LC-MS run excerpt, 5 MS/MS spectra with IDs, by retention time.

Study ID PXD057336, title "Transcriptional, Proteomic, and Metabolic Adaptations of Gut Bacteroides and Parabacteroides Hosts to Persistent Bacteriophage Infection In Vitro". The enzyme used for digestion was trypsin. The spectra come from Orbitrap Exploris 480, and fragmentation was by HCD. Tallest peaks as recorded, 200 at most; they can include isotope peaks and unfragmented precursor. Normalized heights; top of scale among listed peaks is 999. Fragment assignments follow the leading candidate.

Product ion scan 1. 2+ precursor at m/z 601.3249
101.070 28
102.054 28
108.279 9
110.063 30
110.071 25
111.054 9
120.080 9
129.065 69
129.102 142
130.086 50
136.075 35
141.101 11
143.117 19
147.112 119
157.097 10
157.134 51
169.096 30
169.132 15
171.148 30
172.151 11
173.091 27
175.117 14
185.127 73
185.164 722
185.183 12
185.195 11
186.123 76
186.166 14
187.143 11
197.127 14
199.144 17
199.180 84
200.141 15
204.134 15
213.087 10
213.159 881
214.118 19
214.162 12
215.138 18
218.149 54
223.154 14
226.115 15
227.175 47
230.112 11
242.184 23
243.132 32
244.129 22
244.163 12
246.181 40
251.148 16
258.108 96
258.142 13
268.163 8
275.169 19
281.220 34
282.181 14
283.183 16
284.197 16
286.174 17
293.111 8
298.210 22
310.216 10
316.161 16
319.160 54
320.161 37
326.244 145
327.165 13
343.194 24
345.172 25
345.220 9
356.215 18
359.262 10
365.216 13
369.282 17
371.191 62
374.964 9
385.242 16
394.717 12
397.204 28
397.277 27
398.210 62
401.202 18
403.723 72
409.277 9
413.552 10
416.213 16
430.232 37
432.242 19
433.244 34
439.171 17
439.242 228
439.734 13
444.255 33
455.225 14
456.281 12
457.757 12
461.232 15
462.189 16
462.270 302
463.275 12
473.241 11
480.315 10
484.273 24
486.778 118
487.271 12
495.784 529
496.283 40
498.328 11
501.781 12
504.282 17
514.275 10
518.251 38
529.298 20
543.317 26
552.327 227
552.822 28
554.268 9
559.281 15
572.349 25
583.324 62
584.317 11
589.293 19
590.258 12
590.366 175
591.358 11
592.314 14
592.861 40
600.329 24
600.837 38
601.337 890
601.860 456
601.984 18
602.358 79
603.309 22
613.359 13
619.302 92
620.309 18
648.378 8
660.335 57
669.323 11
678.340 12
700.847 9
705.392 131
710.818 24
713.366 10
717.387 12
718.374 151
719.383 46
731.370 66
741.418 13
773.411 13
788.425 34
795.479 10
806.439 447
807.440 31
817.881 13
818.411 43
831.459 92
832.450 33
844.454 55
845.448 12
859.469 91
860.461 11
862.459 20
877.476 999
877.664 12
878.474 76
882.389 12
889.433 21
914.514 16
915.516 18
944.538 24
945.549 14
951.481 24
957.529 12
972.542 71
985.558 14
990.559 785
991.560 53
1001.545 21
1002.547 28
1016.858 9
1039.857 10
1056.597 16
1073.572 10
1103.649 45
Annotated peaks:
m/z 147.112: y(1) +K
m/z 275.169: y(2) +Q
m/z 461.232: y(4) +GE
m/z 518.251: y(5) +G
m/z 619.302: y(6) +T
m/z 718.374: y(7) +V
m/z 831.459: y(8) +L
m/z 944.538: y(9) +L
m/z 1073.572: y(10) +E
m/z 129.065: b(2) +GA
m/z 258.108: b(3) +E
m/z 371.191: b(4) +L
m/z 484.273: b(5) +L
m/z 741.418: b(8) +VTG
m/z 129.102: y(1)-H2O
m/z 130.086: y(1)-NH3
m/z 258.142: y(2)-NH3
m/z 111.054: b(2)-H2O
m/z 101.070: a(2)
m/z 230.112: a(3)
m/z 343.194: a(4)
m/z 456.281: a(5)
m/z 592.314: parent-H2O 2+
m/z 102.054: imm. E
m/z 620.309: y(6) 13C
m/z 719.383: y(7) 13C
m/z 945.549: y(9) 13C
Best candidate: GAELLVTGGEQK (confidence 90%)
Probable second peptide in the scan: VLIATDKPFAK [z=2] - b(2) 213.159, y(2) 218.149, b(3) 326.244, y(3) 365.216, b(4) 397.277, y(4) 462.270, b(5) 498.328, y(5) 590.366, y(6) 705.392, y(7) 806.439, y(8) 877.476, y(9) 990.559, y(10) 1103.649

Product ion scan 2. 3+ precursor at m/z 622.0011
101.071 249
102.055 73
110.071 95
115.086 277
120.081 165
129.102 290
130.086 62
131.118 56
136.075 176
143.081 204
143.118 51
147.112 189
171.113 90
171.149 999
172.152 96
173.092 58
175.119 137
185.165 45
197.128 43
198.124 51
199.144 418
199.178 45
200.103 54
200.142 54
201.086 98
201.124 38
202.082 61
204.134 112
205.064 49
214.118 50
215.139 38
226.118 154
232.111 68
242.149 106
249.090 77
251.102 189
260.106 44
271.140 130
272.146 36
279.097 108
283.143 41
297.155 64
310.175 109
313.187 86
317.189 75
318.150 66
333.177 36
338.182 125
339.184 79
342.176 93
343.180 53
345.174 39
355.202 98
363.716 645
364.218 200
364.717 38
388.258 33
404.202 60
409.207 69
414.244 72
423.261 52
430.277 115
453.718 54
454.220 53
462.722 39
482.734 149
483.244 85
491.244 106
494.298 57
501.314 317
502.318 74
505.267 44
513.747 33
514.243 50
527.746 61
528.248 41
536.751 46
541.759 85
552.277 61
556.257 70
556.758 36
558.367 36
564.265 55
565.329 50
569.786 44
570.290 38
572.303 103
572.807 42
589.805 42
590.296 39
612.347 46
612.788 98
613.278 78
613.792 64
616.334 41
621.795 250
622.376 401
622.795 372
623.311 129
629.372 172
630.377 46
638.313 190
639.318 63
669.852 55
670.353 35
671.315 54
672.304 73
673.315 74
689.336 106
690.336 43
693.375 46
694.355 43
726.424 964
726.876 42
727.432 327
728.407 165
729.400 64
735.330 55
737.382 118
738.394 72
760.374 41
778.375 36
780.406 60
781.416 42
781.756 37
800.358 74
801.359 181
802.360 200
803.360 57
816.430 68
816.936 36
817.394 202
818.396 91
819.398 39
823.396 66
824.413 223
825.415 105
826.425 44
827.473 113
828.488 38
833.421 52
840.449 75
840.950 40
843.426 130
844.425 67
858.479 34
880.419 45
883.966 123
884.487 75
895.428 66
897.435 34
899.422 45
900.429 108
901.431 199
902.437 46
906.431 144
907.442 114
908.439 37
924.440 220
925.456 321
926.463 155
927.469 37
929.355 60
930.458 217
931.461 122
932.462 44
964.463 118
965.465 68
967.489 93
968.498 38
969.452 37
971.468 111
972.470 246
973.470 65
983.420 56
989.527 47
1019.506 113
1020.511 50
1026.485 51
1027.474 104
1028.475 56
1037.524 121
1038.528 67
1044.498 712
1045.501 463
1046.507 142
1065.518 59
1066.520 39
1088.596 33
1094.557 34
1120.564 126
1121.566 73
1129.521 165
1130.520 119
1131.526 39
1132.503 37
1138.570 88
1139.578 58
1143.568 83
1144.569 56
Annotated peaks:
m/z 175.119: y(1) +R
m/z 317.189: y(3) +AA
m/z 430.277: y(4) +I
m/z 501.314: y(5) +A
m/z 629.372: y(6) +Q
m/z 726.424: y(7) +P
m/z 363.716: y(7) 2+
m/z 827.473: y(8) +T
m/z 414.244: y(8) 2+
m/z 242.149: b(2) +IQ
m/z 694.355: b(6)
m/z 823.396: b(7) +E
m/z 924.440: b(8) +T
m/z 462.722: b(8) 2+
m/z 1037.524: b(9) +L
m/z 1138.570: b(10) +T
m/z 569.786: b(10) 2+
m/z 612.347: y(6)-NH3
m/z 355.202: y(7)-NH3 2+
m/z 906.431: b(8)-H2O
m/z 453.718: b(8)-H2O 2+
m/z 1019.506: b(9)-H2O
m/z 1120.564: b(10)-H2O
m/z 297.155: int PQA
m/z 313.187: int QAI
m/z 338.182: int TVH
m/z 101.071: imm. Q
m/z 102.055: imm. E
m/z 110.071: imm. H
m/z 364.218: y(7) 2+ 13C
m/z 364.717: y(7) 2+ 13C2
m/z 454.220: b(8)-H2O 2+ 13C
m/z 502.318: y(5) 13C
m/z 570.290: b(10) 2+ 13C
m/z 630.377: y(6) 13C
m/z 727.432: y(7) 13C
m/z 907.442: b(8)-H2O 13C
m/z 908.439: b(8)-H2O 13C2
m/z 1020.511: b(9)-H2O 13C
m/z 1038.528: b(9) 13C
m/z 1121.566: b(10)-H2O 13C
m/z 1139.578: b(10) 13C
Best candidate: IQTVHDETLTPQAIAAR (confidence 99%)
Probable second peptide in the scan: IGM(+15.99)TSVFSAEGK [z=2] - y(1) 147.112, b(2) 171.113, y(2) 204.134, b(3) 318.150, y(3) 333.177, y(5) 491.244, y(6) 638.313, y(7) 737.382, y(8) 824.413, y(9) 925.456, y(11) 1129.521

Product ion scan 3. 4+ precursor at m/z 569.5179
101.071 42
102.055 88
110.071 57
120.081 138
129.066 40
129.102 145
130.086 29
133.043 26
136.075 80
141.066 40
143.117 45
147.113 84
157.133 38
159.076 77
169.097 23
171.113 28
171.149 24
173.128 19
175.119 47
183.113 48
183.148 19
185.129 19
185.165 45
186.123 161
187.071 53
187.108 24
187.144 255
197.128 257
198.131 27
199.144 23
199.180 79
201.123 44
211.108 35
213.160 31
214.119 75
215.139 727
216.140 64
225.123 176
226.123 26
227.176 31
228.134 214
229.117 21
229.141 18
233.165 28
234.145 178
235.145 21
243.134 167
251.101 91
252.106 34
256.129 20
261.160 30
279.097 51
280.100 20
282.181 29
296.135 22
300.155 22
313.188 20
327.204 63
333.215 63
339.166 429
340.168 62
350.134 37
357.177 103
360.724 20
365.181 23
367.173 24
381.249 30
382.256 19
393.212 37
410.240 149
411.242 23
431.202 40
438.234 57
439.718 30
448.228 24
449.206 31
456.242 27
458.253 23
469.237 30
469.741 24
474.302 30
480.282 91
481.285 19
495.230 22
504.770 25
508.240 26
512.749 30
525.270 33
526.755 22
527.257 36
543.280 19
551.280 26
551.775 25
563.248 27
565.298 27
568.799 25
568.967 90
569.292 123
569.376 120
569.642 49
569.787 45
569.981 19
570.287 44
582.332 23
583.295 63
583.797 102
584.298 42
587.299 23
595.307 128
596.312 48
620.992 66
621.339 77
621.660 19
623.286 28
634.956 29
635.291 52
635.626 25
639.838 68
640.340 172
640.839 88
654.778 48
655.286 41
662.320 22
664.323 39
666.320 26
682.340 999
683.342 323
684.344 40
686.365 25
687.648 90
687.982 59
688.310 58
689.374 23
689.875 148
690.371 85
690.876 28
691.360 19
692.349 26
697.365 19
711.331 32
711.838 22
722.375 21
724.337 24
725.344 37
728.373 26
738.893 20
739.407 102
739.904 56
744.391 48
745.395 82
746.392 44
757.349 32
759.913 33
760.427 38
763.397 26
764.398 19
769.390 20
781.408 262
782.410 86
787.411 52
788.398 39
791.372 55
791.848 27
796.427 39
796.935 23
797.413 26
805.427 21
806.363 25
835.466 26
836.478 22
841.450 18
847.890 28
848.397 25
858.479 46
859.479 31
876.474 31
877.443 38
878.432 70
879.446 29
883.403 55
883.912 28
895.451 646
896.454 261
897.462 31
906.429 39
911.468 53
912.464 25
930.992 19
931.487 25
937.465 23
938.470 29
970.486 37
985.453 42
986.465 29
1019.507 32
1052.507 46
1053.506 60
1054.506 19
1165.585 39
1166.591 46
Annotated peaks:
m/z 175.119: y(1) +R
m/z 724.337: y(6)
m/z 495.230: y(8) 2+ +HQ
m/z 654.778: y(11) 2+ +FGD
m/z 711.331: y(12) 2+ +I
m/z 847.890: y(14) 2+ +LC(+57.02)
m/z 634.956: y(16) 3+ +HA
m/z 687.648: y(18) 3+ +AS
m/z 725.344: y(19) 3+ +L
m/z 215.139: b(2) +TL
m/z 197.128: b(2)-H2O
m/z 187.144: a(2)
m/z 101.071: imm. Q
m/z 110.071: imm. H
m/z 120.081: imm. F
m/z 133.043: imm. C(cam)
m/z 198.131: b(2)-H2O 13C
m/z 216.140: b(2) 13C
m/z 635.291: y(16) 3+ 13C
m/z 635.626: y(16) 3+ 13C2
m/z 655.286: y(11) 2+ 13C
m/z 687.982: y(18) 3+ 13C
m/z 711.838: y(12) 2+ 13C
m/z 848.397: y(14) 2+ 13C
Best candidate: TLASHALC(+57.02)IFGDHQDVM(+15.99)STR (confidence 90%)
Probable second peptide in the scan: EINVSDFVSK [z=2] - y(1) 147.113, y(2) 234.145, b(2) 243.134, y(3) 333.215, b(3) 357.177, b(4) 456.242, y(4) 480.282, b(5) 543.280, y(5) 595.307, y(6) 682.340, y(7) 781.408, y(8) 895.451

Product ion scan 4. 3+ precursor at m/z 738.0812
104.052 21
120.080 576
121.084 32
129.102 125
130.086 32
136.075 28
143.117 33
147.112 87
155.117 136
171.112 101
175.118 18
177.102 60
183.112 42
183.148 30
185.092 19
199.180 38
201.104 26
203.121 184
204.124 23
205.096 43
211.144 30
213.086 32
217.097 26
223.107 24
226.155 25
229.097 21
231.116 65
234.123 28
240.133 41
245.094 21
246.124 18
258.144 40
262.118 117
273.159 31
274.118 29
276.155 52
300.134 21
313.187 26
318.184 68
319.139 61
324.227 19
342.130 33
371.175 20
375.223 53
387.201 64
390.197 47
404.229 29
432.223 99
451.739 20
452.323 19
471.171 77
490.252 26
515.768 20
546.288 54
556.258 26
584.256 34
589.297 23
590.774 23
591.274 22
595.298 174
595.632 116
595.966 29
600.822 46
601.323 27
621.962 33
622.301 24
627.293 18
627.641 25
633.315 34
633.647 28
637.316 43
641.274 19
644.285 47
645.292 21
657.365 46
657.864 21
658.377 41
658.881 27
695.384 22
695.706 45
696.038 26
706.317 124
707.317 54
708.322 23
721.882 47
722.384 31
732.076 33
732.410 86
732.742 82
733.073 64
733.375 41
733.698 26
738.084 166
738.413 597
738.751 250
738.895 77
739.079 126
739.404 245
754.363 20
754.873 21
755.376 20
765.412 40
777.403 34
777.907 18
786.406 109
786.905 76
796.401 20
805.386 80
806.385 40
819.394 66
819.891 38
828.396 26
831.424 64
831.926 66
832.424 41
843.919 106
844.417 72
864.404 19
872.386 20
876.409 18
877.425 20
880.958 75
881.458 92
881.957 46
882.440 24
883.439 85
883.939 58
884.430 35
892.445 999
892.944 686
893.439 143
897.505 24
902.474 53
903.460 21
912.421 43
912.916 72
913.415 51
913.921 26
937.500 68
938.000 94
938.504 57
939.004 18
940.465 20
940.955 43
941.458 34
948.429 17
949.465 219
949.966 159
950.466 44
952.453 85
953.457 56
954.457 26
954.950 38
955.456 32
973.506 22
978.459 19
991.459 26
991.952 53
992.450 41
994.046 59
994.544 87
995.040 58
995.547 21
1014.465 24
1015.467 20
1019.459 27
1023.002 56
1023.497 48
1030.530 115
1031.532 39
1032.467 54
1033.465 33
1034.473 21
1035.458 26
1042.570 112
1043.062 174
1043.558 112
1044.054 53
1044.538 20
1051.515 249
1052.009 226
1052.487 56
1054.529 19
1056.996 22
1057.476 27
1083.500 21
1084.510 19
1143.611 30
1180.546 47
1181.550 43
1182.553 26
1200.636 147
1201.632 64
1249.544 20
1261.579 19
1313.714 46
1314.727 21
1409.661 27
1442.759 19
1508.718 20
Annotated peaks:
m/z 175.118: y(1) +R
m/z 831.424: y(14) 2+
m/z 880.958: y(15) 2+ +V
m/z 937.500: y(16) 2+ +L
m/z 994.046: y(17) 2+ +L
m/z 1042.570: y(18) 2+ +P
m/z 695.384: y(18) 3+
m/z 226.155: b(2) +KP
m/z 452.323: b(4) +LL
m/z 732.076: parent-H2O 3+
m/z 732.410: parent-NH3 3+
m/z 738.084: parent 3+
m/z 136.075: imm. Y
m/z 732.742: parent-NH3 3+ 13C
m/z 733.073: parent-NH3 3+ 13C2
m/z 831.926: y(14) 2+ 13C
m/z 832.424: y(14) 2+ 13C2
m/z 881.458: y(15) 2+ 13C
m/z 881.957: y(15) 2+ 13C2
m/z 938.000: y(16) 2+ 13C
m/z 938.504: y(16) 2+ 13C2
m/z 939.004: y(16) 2+ 13C3
m/z 994.544: y(17) 2+ 13C
m/z 995.040: y(17) 2+ 13C2
m/z 995.547: y(17) 2+ 13C3
Best candidate: KPLLVAC(+57.02)DVYRPAAIEQLR (confidence 90%)
Probable second peptide in the scan: IGFNPDEEIGLGAHKFDVEK [z=3] - y(1) 147.112, b(2) 171.112, y(2) 276.155, b(3) 318.184, y(3) 375.223, b(4) 432.223, y(4) 490.252, y(5) 637.316, y(6) 765.412, y(7) 902.474, y(8) 973.506, b(9) 1015.467, y(9) 1030.530, y(10) 1143.611, y(11) 1200.636, y(12) 1313.714, y(13) 1442.759

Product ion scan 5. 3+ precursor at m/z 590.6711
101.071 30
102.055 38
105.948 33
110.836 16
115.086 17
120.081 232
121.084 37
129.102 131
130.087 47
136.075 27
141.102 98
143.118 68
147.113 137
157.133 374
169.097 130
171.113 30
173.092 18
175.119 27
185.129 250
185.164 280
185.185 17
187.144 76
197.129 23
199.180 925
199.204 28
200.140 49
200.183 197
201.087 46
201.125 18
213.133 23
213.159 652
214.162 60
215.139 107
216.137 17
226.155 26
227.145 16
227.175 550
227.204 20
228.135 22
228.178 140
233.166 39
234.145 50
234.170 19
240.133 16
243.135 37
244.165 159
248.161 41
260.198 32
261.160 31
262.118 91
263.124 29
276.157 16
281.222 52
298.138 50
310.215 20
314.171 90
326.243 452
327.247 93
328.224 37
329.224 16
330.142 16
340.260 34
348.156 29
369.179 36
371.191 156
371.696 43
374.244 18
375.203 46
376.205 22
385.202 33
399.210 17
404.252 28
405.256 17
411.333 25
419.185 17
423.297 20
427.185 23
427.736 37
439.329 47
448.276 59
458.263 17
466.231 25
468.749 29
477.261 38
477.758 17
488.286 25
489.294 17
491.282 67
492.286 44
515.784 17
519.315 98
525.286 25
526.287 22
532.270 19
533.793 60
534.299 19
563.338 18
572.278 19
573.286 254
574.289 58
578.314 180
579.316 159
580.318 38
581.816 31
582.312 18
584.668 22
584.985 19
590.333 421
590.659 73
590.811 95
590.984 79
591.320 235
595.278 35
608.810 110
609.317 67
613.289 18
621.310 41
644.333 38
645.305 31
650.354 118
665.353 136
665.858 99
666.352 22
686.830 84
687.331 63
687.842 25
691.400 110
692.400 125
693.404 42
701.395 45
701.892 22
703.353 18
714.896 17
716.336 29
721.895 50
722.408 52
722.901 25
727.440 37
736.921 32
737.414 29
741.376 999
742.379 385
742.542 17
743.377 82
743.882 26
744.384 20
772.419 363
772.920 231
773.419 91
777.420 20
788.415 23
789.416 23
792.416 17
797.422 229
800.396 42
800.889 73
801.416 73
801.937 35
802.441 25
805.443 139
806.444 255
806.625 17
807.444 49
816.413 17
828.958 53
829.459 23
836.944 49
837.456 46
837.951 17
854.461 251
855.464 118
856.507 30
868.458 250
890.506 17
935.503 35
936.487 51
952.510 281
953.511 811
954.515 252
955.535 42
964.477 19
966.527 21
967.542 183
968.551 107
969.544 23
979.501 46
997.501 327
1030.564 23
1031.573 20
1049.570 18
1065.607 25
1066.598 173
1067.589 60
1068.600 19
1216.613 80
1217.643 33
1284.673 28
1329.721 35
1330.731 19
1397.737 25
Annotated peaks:
m/z 147.113: y(1) +K
m/z 260.198: y(2) +L
m/z 187.144: y(3) 2+ +L
m/z 458.263: y(8) 2+
m/z 515.784: y(9) 2+ +D
m/z 1216.613: y(11) +GE
m/z 608.810: y(11) 2+
m/z 665.353: y(12) 2+ +L
m/z 721.895: y(13) 2+ +L
m/z 772.419: y(14) 2+ +T
m/z 828.958: y(15) 2+ +I
m/z 227.175: b(2) +II
m/z 328.224: b(3) +T
m/z 1397.737: b(13)
m/z 129.102: y(1)-H2O
m/z 130.087: y(1)-NH3
m/z 310.215: b(3)-H2O
m/z 423.297: b(4)-H2O
m/z 199.180: a(2)
m/z 584.668: parent-H2O 3+
m/z 102.055: imm. E
m/z 200.183: a(2) 13C
m/z 228.178: b(2) 13C
m/z 609.317: y(11) 2+ 13C
m/z 665.858: y(12) 2+ 13C
m/z 772.920: y(14) 2+ 13C
m/z 773.419: y(14) 2+ 13C2
m/z 829.459: y(15) 2+ 13C
Best candidate: IITLLGEDAEREGLLK (confidence 99%)
Probable second peptide in the scan: ILFNLSSGLSK [z=2] - y(2) 234.145, b(3) 374.244, y(4) 404.252, b(4) 488.286, y(5) 491.282, y(6) 578.314, y(7) 691.400, y(8) 805.443, y(9) 952.510